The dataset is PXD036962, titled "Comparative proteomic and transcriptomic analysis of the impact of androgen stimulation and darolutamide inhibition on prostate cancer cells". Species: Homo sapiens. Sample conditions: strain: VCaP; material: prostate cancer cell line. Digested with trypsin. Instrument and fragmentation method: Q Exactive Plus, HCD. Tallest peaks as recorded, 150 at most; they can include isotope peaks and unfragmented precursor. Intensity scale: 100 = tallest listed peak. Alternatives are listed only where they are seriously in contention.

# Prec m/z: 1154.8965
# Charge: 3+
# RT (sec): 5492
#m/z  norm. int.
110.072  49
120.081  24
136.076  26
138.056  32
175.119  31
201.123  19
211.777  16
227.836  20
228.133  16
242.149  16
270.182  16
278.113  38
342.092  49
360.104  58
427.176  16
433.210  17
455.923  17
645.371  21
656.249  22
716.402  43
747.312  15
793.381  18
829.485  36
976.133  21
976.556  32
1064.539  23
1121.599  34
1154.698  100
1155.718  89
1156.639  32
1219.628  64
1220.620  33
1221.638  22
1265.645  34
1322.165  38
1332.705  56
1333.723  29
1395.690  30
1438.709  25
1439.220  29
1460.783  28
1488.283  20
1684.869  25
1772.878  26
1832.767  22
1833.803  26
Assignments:
y1 +R: 175.119
y5: 645.371
y6 +A: 716.402
y7 +L: 829.485
y8 +F: 976.556
y10 +NE: 1219.628
y11 +L: 1332.705
y12 +Q: 1460.783
y14 +SH: 1684.869
y18(2+): 1064.539
y25(2+): 1438.709
b3 +EDD: 360.104
b3-18: 342.092
b6-18: 656.249
int(LS): 201.123
int(LN): 228.133
int(QL): 242.149
imm(H): 110.072
imm(F): 120.081
y25(2+)+i: 1439.220
Leading candidate: EDDLNSFNATDLKDLSSHQLNEFLAQTLQR
Confidence: high
Molecular formula: C148H232N42O54
Calculated monoisotopic mass: 3461.6699 Da
Intensity explained: 46%
Bond coverage: 12 of 29
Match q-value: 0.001
Species: Homo sapiens
Residues whose order the peaks leave open: E1-D3, L4-N5, S6-L12, K13-S16, S17-H18, N21-E22, Q26-Q29